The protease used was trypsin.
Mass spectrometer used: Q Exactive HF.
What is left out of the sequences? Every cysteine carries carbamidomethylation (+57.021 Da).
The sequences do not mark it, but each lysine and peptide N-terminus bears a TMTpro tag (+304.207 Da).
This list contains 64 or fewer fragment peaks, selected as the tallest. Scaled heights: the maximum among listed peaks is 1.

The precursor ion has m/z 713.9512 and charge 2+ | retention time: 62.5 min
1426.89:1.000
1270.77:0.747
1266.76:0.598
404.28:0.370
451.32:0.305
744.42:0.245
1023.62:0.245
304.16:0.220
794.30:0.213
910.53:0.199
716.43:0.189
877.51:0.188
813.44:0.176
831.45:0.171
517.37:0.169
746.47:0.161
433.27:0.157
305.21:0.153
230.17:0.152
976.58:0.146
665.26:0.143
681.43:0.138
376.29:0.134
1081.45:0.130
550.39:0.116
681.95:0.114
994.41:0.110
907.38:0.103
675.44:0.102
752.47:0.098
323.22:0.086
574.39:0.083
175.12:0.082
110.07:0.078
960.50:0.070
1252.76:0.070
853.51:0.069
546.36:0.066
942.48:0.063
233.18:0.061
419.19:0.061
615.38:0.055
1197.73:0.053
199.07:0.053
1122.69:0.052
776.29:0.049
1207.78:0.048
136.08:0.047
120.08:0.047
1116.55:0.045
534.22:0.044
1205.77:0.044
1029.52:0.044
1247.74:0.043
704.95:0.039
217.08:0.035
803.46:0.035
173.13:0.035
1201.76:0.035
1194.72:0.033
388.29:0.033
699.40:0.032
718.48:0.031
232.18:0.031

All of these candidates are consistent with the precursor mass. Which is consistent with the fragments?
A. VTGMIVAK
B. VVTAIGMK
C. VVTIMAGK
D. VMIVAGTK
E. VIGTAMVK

E, namely VIGTAMVK. Ion matches (b and y): 5 for A, 6 for B, 4 for C, 4 for D and 14 for E.

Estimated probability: 99%
Fragment matches:
- 305.21: tag ion
- 376.29: a1
- 404.28: b1
- 451.32: y1
- 517.37: b2
- 550.39: y2
- 574.39: b3
- 675.44: b4
- 681.43: y3
- 704.95: p-H2O^2+
- 718.48: a5
- 746.47: b5
- 752.47: y4
- 853.51: y5
- 877.51: b6
- 910.53: y6
- 976.58: b7
- 1023.62: y7
- 1426.89: p